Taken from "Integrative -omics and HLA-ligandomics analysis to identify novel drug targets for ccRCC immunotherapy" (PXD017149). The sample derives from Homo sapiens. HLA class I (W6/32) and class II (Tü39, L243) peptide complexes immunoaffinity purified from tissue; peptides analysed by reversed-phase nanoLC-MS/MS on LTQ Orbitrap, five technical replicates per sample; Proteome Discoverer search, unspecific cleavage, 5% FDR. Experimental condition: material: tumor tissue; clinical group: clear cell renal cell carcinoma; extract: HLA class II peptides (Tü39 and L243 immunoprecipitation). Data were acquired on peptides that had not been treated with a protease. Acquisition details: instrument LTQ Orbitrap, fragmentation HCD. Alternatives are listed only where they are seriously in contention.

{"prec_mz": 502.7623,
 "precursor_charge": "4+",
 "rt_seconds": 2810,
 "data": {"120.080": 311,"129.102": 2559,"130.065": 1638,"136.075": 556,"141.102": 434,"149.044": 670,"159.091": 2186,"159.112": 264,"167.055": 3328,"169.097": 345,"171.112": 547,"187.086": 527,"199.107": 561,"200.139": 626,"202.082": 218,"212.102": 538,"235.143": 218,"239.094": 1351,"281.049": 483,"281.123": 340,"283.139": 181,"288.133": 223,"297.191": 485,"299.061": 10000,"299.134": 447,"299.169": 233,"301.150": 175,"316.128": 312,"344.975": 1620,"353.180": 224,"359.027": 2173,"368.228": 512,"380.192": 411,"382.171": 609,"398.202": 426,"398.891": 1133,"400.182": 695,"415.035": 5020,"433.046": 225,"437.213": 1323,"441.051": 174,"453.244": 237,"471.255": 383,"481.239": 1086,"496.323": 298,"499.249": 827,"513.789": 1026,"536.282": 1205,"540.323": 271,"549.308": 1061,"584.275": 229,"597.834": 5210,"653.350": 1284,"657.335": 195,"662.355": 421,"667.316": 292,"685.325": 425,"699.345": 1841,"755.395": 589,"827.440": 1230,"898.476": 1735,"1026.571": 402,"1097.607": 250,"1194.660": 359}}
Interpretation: TPNSVWEPAKAKYVFRD - very strong
PTMs: none; Protein match: Complement C1s subcomponent (C1S, P09871); Organism: Homo sapiens; Order not shown by the fragments: T1-P2, N3-S4, F15-D17
Ion assignments: 120.080 [Imm-F], 136.075 [Imm-Y], 141.102 [internal PA-CO], 159.091 [Imm-W], 169.097 [internal PA], 171.112 [a2], 199.107 [b2], 200.139 [internal AK], 202.082 [internal NS], 212.102 [internal PN], 281.123 [internal PNS-H2O], 283.139 [internal NSV-H2O], 288.133 [internal WE-CO], 297.191 [internal PAK], 299.134 [internal PNS], 301.150 [internal NSV], 316.128 [internal WE], 368.228 [internal PAKA], 382.171 [b4-H2O], 398.202 [internal PNSV], 398.891 [y10^3], 400.182 [b4], 437.213 [y3], 471.255 [a5], 481.239 [b5-H2O], 496.323 [internal PAKAK], 499.249 [b5], 513.789 [y8^2], 536.282 [y4], 549.308 [y9^2], 597.834 [y10^2], 653.350 [y11-H2O^2], 657.335 [a6], 662.355 [y11^2], 667.316 [b6-H2O], 685.325 [b6], 699.345 [y5], 755.395 [y12^2], 827.440 [y6], 898.476 [y7], 1026.571 [y8], 1097.607 [y9], 1194.660 [y10]